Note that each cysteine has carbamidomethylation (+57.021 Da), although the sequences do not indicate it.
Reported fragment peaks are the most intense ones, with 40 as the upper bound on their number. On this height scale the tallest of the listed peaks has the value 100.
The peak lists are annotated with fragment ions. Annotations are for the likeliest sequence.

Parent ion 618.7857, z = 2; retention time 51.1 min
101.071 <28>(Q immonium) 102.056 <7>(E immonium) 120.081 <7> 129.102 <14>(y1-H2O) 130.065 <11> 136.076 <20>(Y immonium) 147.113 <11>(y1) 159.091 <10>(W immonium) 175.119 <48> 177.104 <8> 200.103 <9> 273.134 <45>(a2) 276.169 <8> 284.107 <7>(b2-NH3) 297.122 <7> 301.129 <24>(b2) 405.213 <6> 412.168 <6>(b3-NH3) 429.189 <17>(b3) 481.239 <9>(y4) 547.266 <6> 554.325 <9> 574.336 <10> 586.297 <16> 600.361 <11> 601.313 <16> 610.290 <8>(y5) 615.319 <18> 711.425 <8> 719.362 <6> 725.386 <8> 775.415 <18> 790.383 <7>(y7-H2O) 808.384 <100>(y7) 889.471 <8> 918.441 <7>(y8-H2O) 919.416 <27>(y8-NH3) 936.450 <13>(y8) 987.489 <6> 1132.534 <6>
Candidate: NWQPTEGNYK [firm]
Monoisotopic mass: 1235.5571 Da
Precursor error: -0.2 ppm
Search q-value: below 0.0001
Neutral mass: 1235.557 Da
Stretches of unproven order: N1-W2, P4-T5, G7-Y9

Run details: Proteolytic enzyme: trypsin. Precursors were fragmented using HCD; instrument: Orbitrap Exploris 480.